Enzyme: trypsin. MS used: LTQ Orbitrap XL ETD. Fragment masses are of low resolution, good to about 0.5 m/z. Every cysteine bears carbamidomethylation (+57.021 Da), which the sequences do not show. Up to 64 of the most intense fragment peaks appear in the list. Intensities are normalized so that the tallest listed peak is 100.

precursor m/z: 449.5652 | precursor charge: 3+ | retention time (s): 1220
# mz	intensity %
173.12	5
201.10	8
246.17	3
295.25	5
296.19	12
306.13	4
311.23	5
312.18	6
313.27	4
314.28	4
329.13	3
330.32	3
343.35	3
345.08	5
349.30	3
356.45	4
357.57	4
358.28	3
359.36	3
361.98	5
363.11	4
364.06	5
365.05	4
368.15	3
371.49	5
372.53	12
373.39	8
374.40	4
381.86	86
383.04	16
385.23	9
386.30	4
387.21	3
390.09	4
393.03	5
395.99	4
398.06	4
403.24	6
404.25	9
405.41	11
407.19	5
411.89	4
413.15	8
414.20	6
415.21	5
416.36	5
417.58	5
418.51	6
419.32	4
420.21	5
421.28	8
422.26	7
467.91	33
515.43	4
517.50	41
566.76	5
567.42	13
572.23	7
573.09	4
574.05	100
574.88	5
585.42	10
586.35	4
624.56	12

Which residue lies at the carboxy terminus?
Arginine (R)

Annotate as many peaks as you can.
{"201.10": "b2", "296.19": "b3-H2O", "381.86": "y6(2+)", "385.23": "a4", "413.15": "b4", "467.91": "y8(2+)", "517.50": "y9(2+)", "574.05": "y10(2+)", "585.42": "b6", "586.35": "b6 iso1", "624.56": "y11(2+)"}

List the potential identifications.
VTIVGDPHEHSR, secure

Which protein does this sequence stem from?
Sterol 14-alpha demethylase (CYP51, Q7Z1V1), residues 77 to 88.

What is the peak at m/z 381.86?
m/z: 381.86 | Ion: y6(2+) | Description: the last 6 residues (PHEHSR), charge 2+

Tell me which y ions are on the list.
y6, y8, y9, y10 and y11.